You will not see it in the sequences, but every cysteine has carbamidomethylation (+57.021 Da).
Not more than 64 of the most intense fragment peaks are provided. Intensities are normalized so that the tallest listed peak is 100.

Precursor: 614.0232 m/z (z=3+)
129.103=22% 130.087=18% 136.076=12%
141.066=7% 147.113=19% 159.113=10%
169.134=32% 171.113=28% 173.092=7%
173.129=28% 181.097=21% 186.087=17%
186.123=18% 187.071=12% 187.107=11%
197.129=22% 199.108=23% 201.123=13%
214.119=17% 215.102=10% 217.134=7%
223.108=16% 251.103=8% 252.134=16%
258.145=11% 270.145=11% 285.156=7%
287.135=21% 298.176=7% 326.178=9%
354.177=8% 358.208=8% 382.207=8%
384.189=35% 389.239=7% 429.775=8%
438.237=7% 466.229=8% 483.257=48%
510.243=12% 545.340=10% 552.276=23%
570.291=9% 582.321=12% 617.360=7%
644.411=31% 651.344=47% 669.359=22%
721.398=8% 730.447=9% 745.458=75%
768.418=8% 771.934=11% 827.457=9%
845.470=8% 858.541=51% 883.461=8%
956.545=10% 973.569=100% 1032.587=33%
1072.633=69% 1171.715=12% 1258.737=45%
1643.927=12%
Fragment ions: 973.569 y8, 745.458 y6, 1072.633 y9, 858.541 y7, 483.257 b5, 651.344 b7-18, 1258.737 y11, 384.189 internal PTAN, 169.134 a2, 644.411 y5, 173.129 internal TV-28, 171.113 internal PT-28, 199.108 internal PT, 129.103 y1-18, 669.359 b7, 197.129 b2, 287.135 internal TAN, 181.097 internal PT-18, 147.113 y1, 130.087 y1-17, 186.123 internal NV-28, 214.119 internal NV, 186.087 internal AN, 252.134 internal PTA-18, 201.123 internal TV, 1643.927 y15, 582.321 b6, 1171.715 y10, 187.107 internal VS, 258.145 y2-18, 270.145 internal PTA, 159.113 internal VS-28, 545.340 y4, 215.102 internal VD, 956.545 y8-17, 570.291 internal PTANVS, 429.775 y7^2, 466.229 b5-17, 768.418 b8, 285.156 internal ANV, 389.239 y3, 173.092 internal TA, 298.176 b3
Sequences that fit:
#1 VPTANVSVVDLTVRIEK (0.98)
Theoretical neutral mass: 1839.0466 Da | Bond coverage: 13 of 16 | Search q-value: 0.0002 | Protein match: Glyceraldehyde-3-phosphate dehydrogenase (BJF96_g223, A0A2J8EG89) | Position in protein: 235-251 | Observed mass: 1839.048 Da | Residues the ladder does not order: V1-P2, A4-N5, I15-E16

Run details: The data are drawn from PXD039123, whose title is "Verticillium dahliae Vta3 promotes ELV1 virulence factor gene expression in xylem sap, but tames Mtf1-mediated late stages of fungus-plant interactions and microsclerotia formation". The specimen is from Verticillium dahliae JR2. The sample: strain: JR2; material: mycelium; medium: potato dextrose medium; time: 5 days growth; extract: GFP-Trap pull-down eluate. The peptides result from digestion with trypsin. Mass spectrometer: Q Exactive HF. These are deconvoluted peaks, so an ion of higher charge, the precursor included, can appear at its 1+ m/z.